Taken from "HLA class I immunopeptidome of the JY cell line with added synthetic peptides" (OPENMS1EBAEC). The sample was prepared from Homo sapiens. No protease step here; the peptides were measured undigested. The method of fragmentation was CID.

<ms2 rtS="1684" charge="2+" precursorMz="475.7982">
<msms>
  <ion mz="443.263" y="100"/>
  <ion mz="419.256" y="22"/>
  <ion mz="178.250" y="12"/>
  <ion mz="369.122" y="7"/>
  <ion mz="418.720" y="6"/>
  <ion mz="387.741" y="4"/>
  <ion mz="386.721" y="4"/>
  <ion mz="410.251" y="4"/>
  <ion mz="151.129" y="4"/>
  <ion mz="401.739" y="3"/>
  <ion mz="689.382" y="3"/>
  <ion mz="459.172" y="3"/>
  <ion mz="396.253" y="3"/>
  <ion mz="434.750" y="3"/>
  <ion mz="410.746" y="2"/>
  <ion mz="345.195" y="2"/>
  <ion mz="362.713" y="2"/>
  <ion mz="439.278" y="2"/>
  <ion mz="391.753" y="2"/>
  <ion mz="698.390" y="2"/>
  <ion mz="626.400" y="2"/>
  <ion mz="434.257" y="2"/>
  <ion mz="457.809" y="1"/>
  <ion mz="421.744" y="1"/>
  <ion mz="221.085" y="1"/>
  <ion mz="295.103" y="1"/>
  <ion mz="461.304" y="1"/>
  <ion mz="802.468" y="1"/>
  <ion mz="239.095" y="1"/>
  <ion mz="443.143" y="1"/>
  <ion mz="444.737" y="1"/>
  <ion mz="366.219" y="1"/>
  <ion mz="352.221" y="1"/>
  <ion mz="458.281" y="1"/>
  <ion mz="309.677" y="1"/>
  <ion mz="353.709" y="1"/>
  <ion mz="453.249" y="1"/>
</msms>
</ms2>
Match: APRRGPALL (confidence 90%)
Modifications: none | Mass error: -0.3 ppm | Intensity explained: 9% | Bonds covered: 4 of 8 | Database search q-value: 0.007 | From protein: DNA excision repair protein ERCC-6 (ERCC6, Q03468) | Protein positions: 65-73
Annotated peaks: 410.251 b8^2+, 401.739 b8-17^2+, 689.382 b7-17, 345.195 b7-17^2+, 391.753 y7^2+, 626.400 y6, 802.468 b8-17, 309.677 b6-17^2+, 353.709 b7^2+